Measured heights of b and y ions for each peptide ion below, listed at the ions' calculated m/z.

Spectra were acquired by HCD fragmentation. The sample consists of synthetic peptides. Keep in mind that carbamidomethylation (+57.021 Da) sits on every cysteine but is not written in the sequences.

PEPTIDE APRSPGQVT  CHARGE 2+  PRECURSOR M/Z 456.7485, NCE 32
Mz 694.363 Int 999 "b7"
Mz 347.685 Int 160 "b7++"
Mz 566.305 Int 160 "b6"
Mz 120.066 Int 150 "y1"
Mz 219.134 Int 100 "y2"
Mz 793.432 Int 70 "b8"
Mz 412.230 Int 40 "b4"
Mz 283.656 Int 30 "b6++"
Mz 397.219 Int 20 "b8++"
Mz 744.400 Int 10 "y7"

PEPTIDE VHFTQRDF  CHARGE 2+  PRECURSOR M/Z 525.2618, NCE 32
Mz 813.389 Int 999 "y6"
Mz 237.135 Int 470 "b2"
Mz 475.728 Int 460 "y7++"
Mz 666.321 Int 410 "y5"
Mz 384.203 Int 70 "b3"
Mz 565.273 Int 40 "y4"
Mz 950.448 Int 40 "y7"
Mz 437.214 Int 20 "y3"
Mz 385.209 Int 10 "b6++"
Mz 442.722 Int 10 "b7++"
Mz 485.251 Int 10 "b4"

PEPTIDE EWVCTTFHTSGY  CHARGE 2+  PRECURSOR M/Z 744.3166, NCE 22
Mz 1073.436 Int 999 "y9"
Mz 1172.504 Int 559 "y10"
Mz 913.405 Int 509 "y8"
Mz 316.129 Int 480 "b2"
Mz 812.357 Int 320 "y7"
Mz 586.756 Int 290 "y10++"
Mz 537.221 Int 210 "y9++"
Mz 564.241 Int 180 "y5"
Mz 711.310 Int 180 "y6"
Mz 239.103 Int 160 "y2"
Mz 415.198 Int 160 "b3"
Mz 182.081 Int 120 "y1"
Mz 679.795 Int 70 "y11++"
Mz 326.135 Int 50 "y3"
Mz 427.182 Int 50 "y4"
Mz 575.228 Int 40 "b4"
Mz 653.780 Int 40 "b11++"
Mz 625.269 Int 30 "b10++"
Mz 676.276 Int 30 "b5"
Mz 1061.451 Int 30 "b8"
Mz 1162.499 Int 30 "b9"
Mz 1249.531 Int 30 "b10"
Mz 1306.552 Int 20 "b11"
Mz 777.324 Int 10 "b6"

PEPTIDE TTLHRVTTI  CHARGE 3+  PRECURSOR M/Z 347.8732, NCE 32
Mz 132.102 Int 999 "y1"
Mz 203.103 Int 707 "b2"
Mz 589.367 Int 528 "y5"
Mz 305.177 Int 460 "b5++"
Mz 354.711 Int 359 "b6++"
Mz 726.426 Int 359 "y6"
Mz 609.347 Int 281 "b5"
Mz 708.415 Int 236 "b6"
Mz 405.235 Int 202 "b7++"
Mz 809.463 Int 180 "b7"
Mz 233.150 Int 157 "y2"
Mz 363.716 Int 123 "y6++"

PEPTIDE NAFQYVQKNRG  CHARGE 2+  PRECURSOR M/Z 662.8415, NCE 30
Mz 864.469 Int 999 "y7"
Mz 570.301 Int 949 "y9++"
Mz 992.527 Int 699 "y8"
Mz 701.405 Int 559 "y6"
Mz 602.337 Int 509 "y5"
Mz 186.087 Int 460 "b2"
Mz 333.156 Int 460 "b3"
Mz 1139.596 Int 310 "y9"
Mz 605.820 Int 200 "y10++"
Mz 346.183 Int 190 "y3"
Mz 496.767 Int 190 "y8++"
Mz 474.278 Int 170 "y4"
Mz 461.214 Int 150 "b4"
Mz 624.278 Int 120 "b5"
Mz 232.140 Int 70 "y2"
Mz 432.738 Int 50 "y7++"
Mz 625.325 Int 50 "b10++"

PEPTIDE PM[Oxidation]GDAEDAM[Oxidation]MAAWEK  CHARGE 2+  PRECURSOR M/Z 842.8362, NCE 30
Mz 245.095 Int 999 "b2"
Mz 533.272 Int 649 "y4"
Mz 462.235 Int 639 "y3"
Mz 417.144 Int 569 "b4"
Mz 276.155 Int 529 "y2"
Mz 1440.577 Int 529 "y13"
Mz 147.113 Int 350 "y1"
Mz 604.309 Int 310 "y5"
Mz 1068.449 Int 310 "y9"
Mz 1268.529 Int 310 "y11"
Mz 1223.438 Int 300 "b12"
Mz 617.224 Int 280 "b6"
Mz 732.250 Int 280 "b7"
Mz 1197.491 Int 280 "y10"
Mz 735.349 Int 270 "y6"
Mz 953.422 Int 270 "y8"
Mz 950.323 Int 190 "b9"
Mz 302.117 Int 180 "b3"
Mz 488.181 Int 170 "b5"
Mz 882.385 Int 150 "y7"
Mz 803.288 Int 100 "b8"
Mz 1152.401 Int 100 "b11"
Mz 794.310 Int 90 "y14++"
Mz 1081.364 Int 90 "b10"
Mz 1587.612 Int 70 "y14"